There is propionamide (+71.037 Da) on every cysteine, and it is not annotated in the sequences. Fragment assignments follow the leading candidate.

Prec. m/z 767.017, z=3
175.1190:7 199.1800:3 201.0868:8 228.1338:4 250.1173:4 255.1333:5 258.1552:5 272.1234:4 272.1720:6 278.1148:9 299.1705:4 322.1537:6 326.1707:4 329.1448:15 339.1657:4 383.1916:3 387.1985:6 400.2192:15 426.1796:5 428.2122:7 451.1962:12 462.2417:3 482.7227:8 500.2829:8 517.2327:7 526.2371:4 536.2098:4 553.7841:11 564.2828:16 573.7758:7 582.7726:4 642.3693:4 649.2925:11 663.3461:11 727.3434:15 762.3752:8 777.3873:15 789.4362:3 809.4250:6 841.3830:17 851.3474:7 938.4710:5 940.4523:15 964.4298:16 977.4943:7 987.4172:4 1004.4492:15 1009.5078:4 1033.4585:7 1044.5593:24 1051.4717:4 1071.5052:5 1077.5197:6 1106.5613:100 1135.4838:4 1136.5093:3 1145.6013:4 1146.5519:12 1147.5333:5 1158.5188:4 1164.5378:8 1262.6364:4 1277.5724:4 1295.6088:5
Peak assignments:
ion	m/z
y1 +R	175.1190
y2 +M[Oxidation]	322.1537
y3 +E	451.1962
y4 +I	564.2828
y5 +Y	727.3434
y6 +N	841.3830
y7 +Y	1004.4492
y8 +M	1135.4838
b3 +IPD	326.1707
b6 +DHA	649.2925
b7 +I	762.3752
b9 +SD	964.4298
b9++	482.7227
b10 +L	1077.5197
b11 +S	1164.5378
b11++	582.7726
b12 +M	1295.6088
y2-CH4SO	258.1552
y3-CH4SO	387.1985
y4-CH4SO	500.2829
y5-CH4SO	663.3461
y6-CH4SO	777.3873
y7-CH4SO	940.4523
y7-NH3	987.4172
y9-CH4SO	1158.5188
b11-H2O	1146.5519
b11-H2O++	573.7758
b12-H2O	1277.5724
int PDDHA	536.2098
Putative peptide: IPDDHAISDLSMYNYIEM[Oxidation]R
How sure: 99%
Modifications: oxidation on M18; Explained intensity: 45%; Bonds covered: 13 of 18; Protein: Kynurenine 3-monooxygenase (KMO, A0A3Q1M294); Residues: 350-368; Precursor neutral mass: 2298.029 Da

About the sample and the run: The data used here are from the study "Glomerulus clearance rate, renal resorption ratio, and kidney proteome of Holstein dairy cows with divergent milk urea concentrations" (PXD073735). The sample comes from Bos taurus. Sample details: strain: German Holstein; material: kidney cortex and medulla; medium: total mixed ration, 15% crude protein. The digesting enzyme was trypsin. Acquisition instrument: Q Exactive HF.